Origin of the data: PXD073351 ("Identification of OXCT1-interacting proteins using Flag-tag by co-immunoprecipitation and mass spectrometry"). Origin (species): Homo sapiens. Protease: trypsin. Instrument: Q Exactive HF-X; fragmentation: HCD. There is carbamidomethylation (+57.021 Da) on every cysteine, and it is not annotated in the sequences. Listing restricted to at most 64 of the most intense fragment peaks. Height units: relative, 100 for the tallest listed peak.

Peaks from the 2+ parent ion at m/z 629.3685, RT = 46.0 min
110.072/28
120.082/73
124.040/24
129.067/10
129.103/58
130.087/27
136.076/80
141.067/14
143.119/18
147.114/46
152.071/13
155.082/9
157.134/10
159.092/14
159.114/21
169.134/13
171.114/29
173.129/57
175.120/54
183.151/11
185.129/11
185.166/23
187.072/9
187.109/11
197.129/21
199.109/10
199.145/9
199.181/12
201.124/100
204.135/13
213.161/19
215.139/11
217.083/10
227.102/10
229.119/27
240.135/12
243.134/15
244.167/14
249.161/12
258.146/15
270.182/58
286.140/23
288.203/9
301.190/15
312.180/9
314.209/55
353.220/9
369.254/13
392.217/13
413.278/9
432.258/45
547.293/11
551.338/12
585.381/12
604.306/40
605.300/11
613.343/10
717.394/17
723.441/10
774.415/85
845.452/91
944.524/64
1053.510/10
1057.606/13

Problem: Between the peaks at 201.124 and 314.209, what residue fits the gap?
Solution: Difference 113.085, in line with leucine or isoleucine (L/I) (residue mass 113.084).

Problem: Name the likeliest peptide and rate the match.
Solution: SLIVAGLGDGSIR
Estimated confidence: very high
Other contenders: none in contention

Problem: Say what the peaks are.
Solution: y1 175.12 | y2 288.20 | y4 432.26 | y6 604.31 | y7 717.39 | y8 774.42 | y9 845.45 | y10 944.52 | y11 1057.61 | b2 201.12 | b3 314.21 | b4 413.28 | a2 173.13 | AG internal 129.07 | VA-CO internal 143.12 | VA internal 171.11 | IV-CO internal 185.17 | IV internal 213.16 | GSI-H2O internal 240.14 | GSI internal 258.15 | LGD internal 286.14

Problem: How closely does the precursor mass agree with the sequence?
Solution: Compared with the calculated m/z (629.3617), the error amounts to +10.8 ppm.

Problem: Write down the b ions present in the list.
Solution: b2, b3 and b4.

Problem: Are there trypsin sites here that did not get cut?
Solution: None present.